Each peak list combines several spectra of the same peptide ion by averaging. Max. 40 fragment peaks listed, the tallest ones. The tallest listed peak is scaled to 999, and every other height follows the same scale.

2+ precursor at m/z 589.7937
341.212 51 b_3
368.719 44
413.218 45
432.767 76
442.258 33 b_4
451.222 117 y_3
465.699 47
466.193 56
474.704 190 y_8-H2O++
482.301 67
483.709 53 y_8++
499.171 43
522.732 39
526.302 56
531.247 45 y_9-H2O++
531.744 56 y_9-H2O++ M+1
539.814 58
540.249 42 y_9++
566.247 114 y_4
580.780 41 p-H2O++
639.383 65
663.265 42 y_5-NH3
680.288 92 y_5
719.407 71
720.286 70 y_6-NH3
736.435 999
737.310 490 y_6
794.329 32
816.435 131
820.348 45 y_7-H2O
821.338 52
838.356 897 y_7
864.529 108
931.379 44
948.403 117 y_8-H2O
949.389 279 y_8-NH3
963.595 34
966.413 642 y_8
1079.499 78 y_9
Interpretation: VLQTGNDFER
Estimated confidence: very high, 99%
Could also be: none close
PTMs: none
Molecular formula: C50H79N15O18
Calculated mass: 1177.5728 Da
Matched intensity: 63%
Residues whose order the peaks leave open: F8-R10

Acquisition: Source organism: Zea mays. These are CID spectra.